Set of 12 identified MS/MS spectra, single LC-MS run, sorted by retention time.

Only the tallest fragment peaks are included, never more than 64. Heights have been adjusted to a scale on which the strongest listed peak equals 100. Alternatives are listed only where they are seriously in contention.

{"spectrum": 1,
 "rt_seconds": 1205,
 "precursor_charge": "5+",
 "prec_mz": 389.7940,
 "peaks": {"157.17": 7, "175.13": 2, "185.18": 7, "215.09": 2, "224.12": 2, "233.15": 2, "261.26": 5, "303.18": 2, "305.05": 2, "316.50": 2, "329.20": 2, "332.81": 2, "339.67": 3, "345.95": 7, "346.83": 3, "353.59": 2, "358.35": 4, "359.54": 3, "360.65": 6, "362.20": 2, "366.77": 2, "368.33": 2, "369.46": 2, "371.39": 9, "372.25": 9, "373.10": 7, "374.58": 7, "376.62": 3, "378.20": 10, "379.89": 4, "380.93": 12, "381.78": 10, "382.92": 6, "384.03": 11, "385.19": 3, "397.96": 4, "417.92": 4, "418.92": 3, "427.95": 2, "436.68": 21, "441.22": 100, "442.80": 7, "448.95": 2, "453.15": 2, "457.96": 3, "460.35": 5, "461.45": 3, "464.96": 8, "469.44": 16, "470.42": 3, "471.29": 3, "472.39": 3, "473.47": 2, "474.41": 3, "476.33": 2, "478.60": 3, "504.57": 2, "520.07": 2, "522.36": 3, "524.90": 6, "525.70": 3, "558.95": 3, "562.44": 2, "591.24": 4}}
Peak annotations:
175.13  y1
185.18  b2
441.22  y3-H2O
Rank 1: ALSTGEKGFGYKGSCFHR (prob. 0.90)

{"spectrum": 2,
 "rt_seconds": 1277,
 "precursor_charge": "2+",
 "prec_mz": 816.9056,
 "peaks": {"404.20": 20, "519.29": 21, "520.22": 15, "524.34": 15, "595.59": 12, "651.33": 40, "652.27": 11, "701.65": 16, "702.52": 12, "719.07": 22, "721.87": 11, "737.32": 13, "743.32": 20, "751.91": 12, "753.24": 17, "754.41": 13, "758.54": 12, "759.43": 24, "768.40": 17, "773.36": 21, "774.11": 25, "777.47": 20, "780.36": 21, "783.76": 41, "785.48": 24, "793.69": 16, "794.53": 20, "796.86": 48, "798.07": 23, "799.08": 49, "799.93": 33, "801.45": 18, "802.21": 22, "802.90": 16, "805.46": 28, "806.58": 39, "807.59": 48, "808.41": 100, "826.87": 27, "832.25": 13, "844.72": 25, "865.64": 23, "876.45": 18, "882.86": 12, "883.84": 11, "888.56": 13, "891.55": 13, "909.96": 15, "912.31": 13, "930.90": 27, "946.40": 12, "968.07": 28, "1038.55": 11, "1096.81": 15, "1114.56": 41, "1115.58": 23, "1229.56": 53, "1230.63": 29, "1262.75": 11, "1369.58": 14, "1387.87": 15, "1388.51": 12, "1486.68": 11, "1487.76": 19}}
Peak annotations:
404.20  y4
519.29  y5
651.33  b6
912.31  b9
1114.56  b11
1229.56  b12
1486.68  b15
737.32  b7-NH3
1369.58  b14-H2O
524.34  a5
807.59  p-H2O++
652.27  b6 M+1
1115.58  b11 M+1
1230.63  b12 M+1
Rank 1: RGPQLVCTGSDDGTVK (prob. 0.90)

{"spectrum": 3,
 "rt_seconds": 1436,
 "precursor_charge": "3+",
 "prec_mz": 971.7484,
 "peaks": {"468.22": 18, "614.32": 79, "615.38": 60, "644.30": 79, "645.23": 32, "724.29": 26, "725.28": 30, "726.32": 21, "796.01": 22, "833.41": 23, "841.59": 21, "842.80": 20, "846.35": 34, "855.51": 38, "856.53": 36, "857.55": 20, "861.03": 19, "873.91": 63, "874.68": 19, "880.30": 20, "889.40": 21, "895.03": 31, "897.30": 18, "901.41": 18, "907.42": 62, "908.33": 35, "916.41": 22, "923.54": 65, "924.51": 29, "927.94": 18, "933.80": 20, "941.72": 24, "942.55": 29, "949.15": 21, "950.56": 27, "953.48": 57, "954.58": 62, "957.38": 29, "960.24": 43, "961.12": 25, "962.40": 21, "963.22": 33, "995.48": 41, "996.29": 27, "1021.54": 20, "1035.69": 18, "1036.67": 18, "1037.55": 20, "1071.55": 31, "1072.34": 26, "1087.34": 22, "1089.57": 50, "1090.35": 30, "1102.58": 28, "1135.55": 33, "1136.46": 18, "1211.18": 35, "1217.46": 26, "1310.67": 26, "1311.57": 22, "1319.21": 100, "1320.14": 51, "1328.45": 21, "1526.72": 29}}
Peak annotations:
644.30  y5
901.41  y7
916.41  y15++
960.24  y16++
1089.57  y19++
1211.18  y21++
1319.21  y23++
942.55  b17++
1071.55  b19++
1135.55  b20++
995.48  b9 or y17++
645.23  y5 M+1
Rank 1: LYSENEGMASNQGKMENEEQPQDER (prob. 0.90)

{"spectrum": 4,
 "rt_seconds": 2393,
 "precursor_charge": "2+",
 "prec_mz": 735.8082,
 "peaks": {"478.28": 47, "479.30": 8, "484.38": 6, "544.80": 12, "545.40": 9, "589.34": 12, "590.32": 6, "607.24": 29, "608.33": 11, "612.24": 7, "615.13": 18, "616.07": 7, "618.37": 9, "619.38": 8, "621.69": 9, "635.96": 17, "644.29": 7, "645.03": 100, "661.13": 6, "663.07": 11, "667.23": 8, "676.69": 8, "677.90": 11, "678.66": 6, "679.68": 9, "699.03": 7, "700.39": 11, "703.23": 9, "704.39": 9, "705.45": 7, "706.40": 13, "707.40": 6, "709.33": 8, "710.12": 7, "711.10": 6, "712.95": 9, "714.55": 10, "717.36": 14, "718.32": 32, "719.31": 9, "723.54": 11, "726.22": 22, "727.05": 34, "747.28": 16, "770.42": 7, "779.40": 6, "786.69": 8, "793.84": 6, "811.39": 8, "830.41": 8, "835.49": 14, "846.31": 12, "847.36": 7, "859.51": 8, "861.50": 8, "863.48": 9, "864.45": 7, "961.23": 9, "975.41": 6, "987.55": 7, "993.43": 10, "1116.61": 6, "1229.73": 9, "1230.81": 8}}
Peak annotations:
478.28  y4
607.24  y5
706.40  y6
835.49  y7
864.45  b7
993.43  b8
589.34  y5-H2O
618.37  b5-H2O
747.28  b6-H2O
846.31  b7-H2O
975.41  b8-H2O
727.05  p-H2O++
479.30  y4 M+1
707.40  y6 M+1
Rank 1: EFCQQEVEPMCK (prob. 0.90)

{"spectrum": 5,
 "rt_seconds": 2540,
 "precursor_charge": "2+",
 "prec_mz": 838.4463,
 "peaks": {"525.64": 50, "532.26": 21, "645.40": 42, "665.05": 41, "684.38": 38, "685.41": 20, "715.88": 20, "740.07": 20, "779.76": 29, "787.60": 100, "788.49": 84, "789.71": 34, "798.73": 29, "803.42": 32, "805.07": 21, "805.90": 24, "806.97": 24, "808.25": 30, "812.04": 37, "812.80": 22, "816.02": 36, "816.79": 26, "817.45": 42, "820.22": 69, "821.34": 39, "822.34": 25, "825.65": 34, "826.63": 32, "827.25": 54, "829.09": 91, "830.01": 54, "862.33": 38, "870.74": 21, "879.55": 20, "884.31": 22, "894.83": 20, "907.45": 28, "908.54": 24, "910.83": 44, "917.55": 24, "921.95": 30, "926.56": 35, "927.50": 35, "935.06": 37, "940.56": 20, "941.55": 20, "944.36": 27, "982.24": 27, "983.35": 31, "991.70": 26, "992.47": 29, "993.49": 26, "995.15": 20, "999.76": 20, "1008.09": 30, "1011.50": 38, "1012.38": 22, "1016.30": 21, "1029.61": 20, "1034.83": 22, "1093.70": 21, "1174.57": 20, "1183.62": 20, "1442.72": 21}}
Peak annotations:
665.05  y6
992.47  y9
684.38  b6
940.56  b8
1011.50  b9
1442.72  b13
829.09  p-H2O++
685.41  b6 M+1
1012.38  b9 M+1
Rank 1: SRDLLVQQASQCLSK (prob. 0.90)

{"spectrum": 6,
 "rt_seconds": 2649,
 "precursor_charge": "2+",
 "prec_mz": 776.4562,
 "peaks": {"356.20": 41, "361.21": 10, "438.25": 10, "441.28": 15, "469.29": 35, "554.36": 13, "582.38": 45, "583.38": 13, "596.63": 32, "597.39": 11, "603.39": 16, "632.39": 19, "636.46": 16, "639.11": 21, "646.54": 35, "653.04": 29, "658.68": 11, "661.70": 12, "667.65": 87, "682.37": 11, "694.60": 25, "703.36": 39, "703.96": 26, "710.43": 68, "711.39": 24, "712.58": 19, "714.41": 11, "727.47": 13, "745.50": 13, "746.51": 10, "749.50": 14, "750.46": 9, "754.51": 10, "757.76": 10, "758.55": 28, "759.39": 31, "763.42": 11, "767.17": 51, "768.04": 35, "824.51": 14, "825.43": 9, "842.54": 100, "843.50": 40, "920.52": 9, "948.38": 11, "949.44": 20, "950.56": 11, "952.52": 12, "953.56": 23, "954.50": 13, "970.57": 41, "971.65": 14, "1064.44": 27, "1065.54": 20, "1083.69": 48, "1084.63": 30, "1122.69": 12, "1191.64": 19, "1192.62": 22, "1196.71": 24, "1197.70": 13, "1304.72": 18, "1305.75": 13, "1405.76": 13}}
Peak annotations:
361.21  y3
632.39  y5
745.50  y6
842.54  y7
970.57  y8
1083.69  y9
1196.71  y10
667.65  y11++
356.20  b3
469.29  b4
582.38  b5
710.43  b6
920.52  b8
1191.64  b10
596.63  b10++
1304.72  b11
653.04  b11++
1405.76  b12
727.47  y6-H2O
824.51  y7-H2O
953.56  y8-NH3
441.28  a4
554.36  a5
703.36  y12++ or b12++
767.17  p-H2O++
583.38  b5 M+1
711.39  b6 M+1
825.43  y7-H2O M+1
843.50  y7 M+1
954.50  y8-NH3 M+1
971.65  y8 M+1
1084.63  y9 M+1
1197.70  y10 M+1
1305.75  b11 M+1
Rank 1: FAHLLQPIRDLTK (prob. 0.99)

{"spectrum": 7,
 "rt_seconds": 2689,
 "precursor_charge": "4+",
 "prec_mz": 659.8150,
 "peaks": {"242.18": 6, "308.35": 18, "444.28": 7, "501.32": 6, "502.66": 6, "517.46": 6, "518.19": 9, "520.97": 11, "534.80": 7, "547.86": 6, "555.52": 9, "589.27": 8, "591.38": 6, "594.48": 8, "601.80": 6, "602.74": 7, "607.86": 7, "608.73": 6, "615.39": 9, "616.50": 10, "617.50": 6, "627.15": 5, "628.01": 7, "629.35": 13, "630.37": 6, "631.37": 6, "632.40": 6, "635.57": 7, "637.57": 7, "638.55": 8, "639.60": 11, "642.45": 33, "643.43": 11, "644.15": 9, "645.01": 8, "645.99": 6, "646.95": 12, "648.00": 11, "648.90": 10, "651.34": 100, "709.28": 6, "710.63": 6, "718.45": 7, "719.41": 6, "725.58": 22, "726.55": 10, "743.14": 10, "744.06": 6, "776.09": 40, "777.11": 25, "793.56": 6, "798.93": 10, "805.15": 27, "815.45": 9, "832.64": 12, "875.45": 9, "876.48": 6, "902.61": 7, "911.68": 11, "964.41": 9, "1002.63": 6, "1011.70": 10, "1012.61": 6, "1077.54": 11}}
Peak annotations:
518.19  y4
615.39  y5
308.35  y5++
616.50  y10++
725.58  y12++
776.09  y13++
832.64  y14++
555.52  y14+++
911.68  y16++
629.35  b5
815.45  b6
651.34  b11++
1011.70  b17++
630.37  b5 M+1
Rank 1: SHFEQWGTLTDCVVM[+15.9949]RDPNTKR (prob. 0.90)

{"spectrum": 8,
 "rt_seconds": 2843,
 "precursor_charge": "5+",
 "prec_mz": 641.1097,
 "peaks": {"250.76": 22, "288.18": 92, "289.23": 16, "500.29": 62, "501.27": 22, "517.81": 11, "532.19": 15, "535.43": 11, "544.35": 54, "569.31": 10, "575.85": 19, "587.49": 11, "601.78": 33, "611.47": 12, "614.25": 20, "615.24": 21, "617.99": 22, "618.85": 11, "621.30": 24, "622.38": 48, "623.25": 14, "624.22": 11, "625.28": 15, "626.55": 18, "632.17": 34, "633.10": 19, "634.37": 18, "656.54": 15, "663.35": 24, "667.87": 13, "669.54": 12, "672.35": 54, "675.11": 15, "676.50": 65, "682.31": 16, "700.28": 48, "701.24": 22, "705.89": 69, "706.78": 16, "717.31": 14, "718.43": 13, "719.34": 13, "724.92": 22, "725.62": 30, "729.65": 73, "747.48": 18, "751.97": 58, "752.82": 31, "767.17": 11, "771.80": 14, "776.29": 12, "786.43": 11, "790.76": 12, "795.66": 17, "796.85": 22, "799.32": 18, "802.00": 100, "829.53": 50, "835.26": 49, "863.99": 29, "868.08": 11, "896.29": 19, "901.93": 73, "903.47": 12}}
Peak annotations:
288.18  y2
500.29  y4
614.25  y5
717.31  y6
903.47  y8
544.35  y10++
601.78  y11++
802.00  y21+++
700.28  b7
799.32  b8
705.89  b19+++
569.31  b6-H2O
682.31  b7-H2O
501.27  y4 M+1
701.24  b7 M+1
Rank 1: TPSSDVLVFDYTKHPSKPDPSGECNPDLR (prob. 0.90)

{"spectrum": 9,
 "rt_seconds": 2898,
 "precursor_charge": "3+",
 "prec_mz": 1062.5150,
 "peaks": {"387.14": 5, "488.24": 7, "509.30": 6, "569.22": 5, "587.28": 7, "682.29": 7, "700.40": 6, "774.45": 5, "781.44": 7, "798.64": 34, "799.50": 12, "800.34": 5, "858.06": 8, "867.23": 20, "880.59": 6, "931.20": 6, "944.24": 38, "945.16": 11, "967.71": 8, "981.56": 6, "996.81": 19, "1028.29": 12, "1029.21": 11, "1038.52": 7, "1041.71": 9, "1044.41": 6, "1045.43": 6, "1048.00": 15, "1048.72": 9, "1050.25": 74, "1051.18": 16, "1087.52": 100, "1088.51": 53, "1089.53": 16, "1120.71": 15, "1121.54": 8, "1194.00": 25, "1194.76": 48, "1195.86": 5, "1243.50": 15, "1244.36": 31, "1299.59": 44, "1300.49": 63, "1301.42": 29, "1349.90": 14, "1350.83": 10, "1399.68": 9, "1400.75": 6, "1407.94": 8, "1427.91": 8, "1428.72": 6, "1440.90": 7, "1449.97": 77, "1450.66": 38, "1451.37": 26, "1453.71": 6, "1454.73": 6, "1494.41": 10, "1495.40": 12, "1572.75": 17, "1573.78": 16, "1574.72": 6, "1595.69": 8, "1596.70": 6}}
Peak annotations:
1087.52  y10
1299.59  y12
1427.91  y13
1595.69  y15
798.64  y15++
931.20  y17++
981.56  y18++
1120.71  y20++
1194.00  y21++
1243.50  y22++
1300.49  y23++
1349.90  y24++
1450.66  y26++
967.71  y26+++
1494.41  y27++
996.81  y27+++
488.24  b5
587.28  b6
1453.71  b13
944.24  b17++
1050.25  b19++
1449.97  b27++
569.22  b6-H2O
682.29  b7-H2O
781.44  b8-H2O
1572.75  b14-H2O
1440.90  b27-H2O++
858.06  y16-H2O++ or b24+++
867.23  y16++ or y23+++
1088.51  y10 M+1
1428.72  y13 M+1
1454.73  b13 M+1
1573.78  b14-H2O M+1
1596.70  y15 M+1
Rank 1: TPSSDVLVFDYTKHPAKPDPSGECNPDLR (prob. 0.90)

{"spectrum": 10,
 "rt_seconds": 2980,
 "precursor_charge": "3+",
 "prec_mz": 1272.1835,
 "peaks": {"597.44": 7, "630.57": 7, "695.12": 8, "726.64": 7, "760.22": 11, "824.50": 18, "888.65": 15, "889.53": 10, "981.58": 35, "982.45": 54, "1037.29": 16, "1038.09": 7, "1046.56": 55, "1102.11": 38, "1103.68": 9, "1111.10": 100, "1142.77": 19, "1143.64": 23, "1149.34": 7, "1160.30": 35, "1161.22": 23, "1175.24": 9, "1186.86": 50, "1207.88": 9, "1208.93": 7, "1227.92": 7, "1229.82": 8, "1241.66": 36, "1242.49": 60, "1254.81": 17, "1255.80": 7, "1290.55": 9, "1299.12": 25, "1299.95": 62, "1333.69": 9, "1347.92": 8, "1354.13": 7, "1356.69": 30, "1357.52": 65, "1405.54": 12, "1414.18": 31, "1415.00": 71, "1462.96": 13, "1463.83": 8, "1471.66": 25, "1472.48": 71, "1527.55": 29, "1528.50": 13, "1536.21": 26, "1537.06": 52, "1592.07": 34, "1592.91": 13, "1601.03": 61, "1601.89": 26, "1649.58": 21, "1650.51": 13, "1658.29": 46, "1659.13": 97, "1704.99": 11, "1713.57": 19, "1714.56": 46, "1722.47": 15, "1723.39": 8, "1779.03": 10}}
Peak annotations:
630.57  y11++
695.12  y12++
888.65  y15++
1160.30  y20++
1241.66  y21++
1299.12  y22++
1356.69  y23++
1414.18  y24++
1471.66  y25++
1536.21  y26++
1601.03  y27++
1658.29  y28++
1722.47  y29++
1779.03  y30++
1149.34  b19++
1472.48  b24++
597.44  b5-H2O
981.58  y17++ or y25+++
1290.55  y22-NH3++ or y22-H2O++
1405.54  y24-NH3++ or y24-H2O++
Rank 1: EEIQDEEDDDDYVEEGEEEEEEEEGGLRGEKR (prob. 0.90)

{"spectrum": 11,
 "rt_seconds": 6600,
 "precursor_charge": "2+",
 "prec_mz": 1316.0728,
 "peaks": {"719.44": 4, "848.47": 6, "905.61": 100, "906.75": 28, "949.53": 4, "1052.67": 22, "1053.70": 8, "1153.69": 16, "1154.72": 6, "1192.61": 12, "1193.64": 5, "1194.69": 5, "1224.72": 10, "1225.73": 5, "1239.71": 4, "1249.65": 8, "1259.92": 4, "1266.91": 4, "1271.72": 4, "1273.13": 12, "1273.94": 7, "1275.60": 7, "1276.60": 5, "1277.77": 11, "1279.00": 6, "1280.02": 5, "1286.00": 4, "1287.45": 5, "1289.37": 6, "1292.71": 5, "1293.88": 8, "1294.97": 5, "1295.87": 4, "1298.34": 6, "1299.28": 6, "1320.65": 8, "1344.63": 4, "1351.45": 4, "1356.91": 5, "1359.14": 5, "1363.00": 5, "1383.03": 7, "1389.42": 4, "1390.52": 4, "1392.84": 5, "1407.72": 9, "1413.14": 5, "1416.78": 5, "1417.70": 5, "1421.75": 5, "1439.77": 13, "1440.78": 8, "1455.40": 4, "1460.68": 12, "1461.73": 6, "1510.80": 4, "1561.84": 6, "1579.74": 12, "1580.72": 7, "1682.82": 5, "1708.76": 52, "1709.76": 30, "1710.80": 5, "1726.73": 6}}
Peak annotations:
905.61  y8
1052.67  y9
1153.69  y10
1224.72  y11
1439.77  y14
1510.80  y15
1682.82  y17
719.44  b6
848.47  b7
949.53  b8
1192.61  b11
1249.65  b12
1320.65  b13
1407.72  b14
1579.74  b16
1726.73  b17
1421.75  y14-H2O
1460.68  b15-H2O
1561.84  b16-H2O
1708.76  b17-H2O
1292.71  a13
906.75  y8 M+1
1053.70  y9 M+1
1154.72  y10 M+1
1193.64  b11 M+1
1225.73  y11 M+1
1440.78  y14 M+1
1461.73  b15-H2O M+1
1580.72  b16 M+1
1709.76  b17-H2O M+1
Rank 1: [+42.0106]-ADDLDFETGDAGASATFPMQCSALR (prob. 0.90)

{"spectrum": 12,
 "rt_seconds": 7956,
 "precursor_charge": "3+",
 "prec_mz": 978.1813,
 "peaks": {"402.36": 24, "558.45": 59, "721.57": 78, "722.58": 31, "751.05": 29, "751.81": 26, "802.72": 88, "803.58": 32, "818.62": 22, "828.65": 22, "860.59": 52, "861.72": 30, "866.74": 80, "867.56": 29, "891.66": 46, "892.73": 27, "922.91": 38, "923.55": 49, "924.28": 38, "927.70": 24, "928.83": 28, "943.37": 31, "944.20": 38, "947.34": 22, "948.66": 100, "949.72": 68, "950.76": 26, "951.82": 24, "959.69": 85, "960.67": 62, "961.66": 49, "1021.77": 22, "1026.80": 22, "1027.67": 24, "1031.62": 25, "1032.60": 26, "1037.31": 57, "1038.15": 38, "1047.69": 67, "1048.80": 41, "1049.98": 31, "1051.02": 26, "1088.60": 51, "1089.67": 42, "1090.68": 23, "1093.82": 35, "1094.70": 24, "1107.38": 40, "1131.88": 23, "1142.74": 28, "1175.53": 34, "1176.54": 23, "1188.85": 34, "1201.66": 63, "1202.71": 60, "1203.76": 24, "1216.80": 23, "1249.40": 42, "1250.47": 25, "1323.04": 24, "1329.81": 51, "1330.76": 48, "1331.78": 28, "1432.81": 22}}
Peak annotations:
402.36  y3
558.45  y5
721.57  y6
891.66  y8
948.66  y9
1047.69  y10
751.05  y14++
802.72  y15++
866.74  y16++
922.91  y17++
1037.31  y19++
1093.82  y20++
1175.53  y21++
860.59  b7
959.69  b8
1088.60  b9
1201.66  b10
1329.81  b11
1432.81  b12
1021.77  b18++
1216.80  b22++
1323.04  b24++
722.58  y6 M+1
861.72  b7 M+1
892.73  y8 M+1
949.72  y9 M+1
960.67  b8 M+1
1048.80  y10 M+1
1089.67  b9 M+1
1202.71  b10 M+1
1330.76  b11 M+1
Rank 1: LMEPIYLVEIQCPEQVVGGIYGVLNR (prob. 0.90)

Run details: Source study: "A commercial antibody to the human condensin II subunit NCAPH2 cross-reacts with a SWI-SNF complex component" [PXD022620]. Species: Homo sapiens. Conditions of this sample: extract: on-bead tryptic digest of immunoprecipitate; method: Orbitrap Fusion Lumos, 50 cm C18 column. The protein sample was treated with trypsin for digestion. Fragmentation was carried out by CID. Fragment m/z values are accurate only to about 0.5.